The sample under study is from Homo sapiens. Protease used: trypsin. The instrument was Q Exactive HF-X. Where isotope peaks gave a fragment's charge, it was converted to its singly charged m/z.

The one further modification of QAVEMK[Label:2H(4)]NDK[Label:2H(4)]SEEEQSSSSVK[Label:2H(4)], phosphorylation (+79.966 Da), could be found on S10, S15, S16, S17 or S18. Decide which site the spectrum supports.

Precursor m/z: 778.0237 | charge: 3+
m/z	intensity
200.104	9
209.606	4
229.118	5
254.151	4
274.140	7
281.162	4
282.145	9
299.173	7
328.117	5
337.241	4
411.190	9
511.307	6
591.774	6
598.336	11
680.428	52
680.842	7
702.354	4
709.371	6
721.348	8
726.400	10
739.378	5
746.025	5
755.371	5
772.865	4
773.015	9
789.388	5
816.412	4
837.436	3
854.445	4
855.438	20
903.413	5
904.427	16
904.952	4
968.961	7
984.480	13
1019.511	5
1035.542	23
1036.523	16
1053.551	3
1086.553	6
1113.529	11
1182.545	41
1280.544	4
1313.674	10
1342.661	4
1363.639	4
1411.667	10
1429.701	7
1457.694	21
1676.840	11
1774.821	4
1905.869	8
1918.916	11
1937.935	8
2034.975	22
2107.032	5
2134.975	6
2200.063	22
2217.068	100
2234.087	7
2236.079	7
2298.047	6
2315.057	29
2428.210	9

S10 fits y6 at 598.336, y8 at 855.438 and y9 at 984.480; the alternative, S15, fails to. y6 at 598.336, y8 at 855.438 and y9 at 984.480 will fit S10 but will not fit S16. It is S10, and not S17, that fits y6 at 598.336, y8 at 855.438 and y9 at 984.480. The modified residue is S10: QAVEMK[Label:2H(4)]NDK[Label:2H(4)]S[Phospho]EEEQSSSSVK[Label:2H(4)].

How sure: probable, 90%
Ions assigned: {"b2": 200.104, "int SSV": 274.140, "b3-H2O": 281.162, "b3-NH3": 282.145, "b3": 299.173, "y3": 337.241, "b4-NH3": 411.190, "y5": 511.307, "y11-H3PO4++": 591.774, "y6": 598.336, "y7-NH3": 709.371, "y7": 726.400, "y8-H2O": 837.436, "y8": 855.438, "b8-NH3": 903.413, "y9": 984.480, "b9-NH3": 1035.542, "y19-H3PO4++": 1053.551, "y10": 1113.529, "y11-H3PO4": 1182.545, "y11": 1280.544, "y13-H3PO4": 1429.701}